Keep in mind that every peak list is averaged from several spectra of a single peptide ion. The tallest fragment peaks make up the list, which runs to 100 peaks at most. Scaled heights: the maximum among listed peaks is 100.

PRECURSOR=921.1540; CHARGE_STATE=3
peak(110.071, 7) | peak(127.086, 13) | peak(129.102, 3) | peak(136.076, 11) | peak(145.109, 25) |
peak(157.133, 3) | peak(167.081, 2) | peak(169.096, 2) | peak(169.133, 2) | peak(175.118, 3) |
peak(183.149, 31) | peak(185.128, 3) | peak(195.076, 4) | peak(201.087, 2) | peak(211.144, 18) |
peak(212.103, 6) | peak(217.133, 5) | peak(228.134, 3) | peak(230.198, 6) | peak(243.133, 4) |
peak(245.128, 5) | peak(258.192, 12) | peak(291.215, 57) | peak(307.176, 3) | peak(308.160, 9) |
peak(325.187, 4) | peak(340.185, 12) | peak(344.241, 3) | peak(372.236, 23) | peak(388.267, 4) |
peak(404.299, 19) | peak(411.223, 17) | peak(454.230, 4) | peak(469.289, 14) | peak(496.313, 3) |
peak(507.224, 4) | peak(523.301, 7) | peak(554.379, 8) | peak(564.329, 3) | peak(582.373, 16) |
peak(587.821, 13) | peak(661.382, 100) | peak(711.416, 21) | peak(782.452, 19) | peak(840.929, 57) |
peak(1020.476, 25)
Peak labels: y1 (291.22) | y2 (404.30) | y3 (564.33) | y4 (661.38) | y7 2+ (523.30) | y8 2+ (587.82) | y12 2+ (840.93) | b1 (258.19) | b2 (372.24) | b3 (469.29) | b4 (582.37) | b5 (711.42) | b6 (782.45) | a1 (230.20) | a2 (344.24) | a4 (554.38) | int AL-CO (157.13) | int PI-CO (183.15) | int AL (185.13) | int EA (201.09) | int PI (211.14) | int NP (212.10) | int PF-CO (217.13) | int IE (243.13) | int PF (245.13) | int NPI (325.19) | int PIE (340.19) | int PIEA (411.22) | int NPIE (454.23) | int DPFF (507.22) | intact tag (145.11)
Hits: {"[+144.1021]-LNPIEALADPFFDELRDPC[+57.0215]IK[+144.1021]": "99%"}
PTMs: an iTRAQ 4-plex tag on the N-terminus, carbamidomethylation on C19 and an iTRAQ 4-plex tag on K21; Formula: C120[13C]6H197N29[15N]2O36S; Calculated mass: 2760.4400 Da; Share of listed intensity explained: 85%; Order taken from the database: L7-D9, P10-D13, L15-D17

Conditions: Sample: Plasmodium falciparum. Fragmentation: HCD.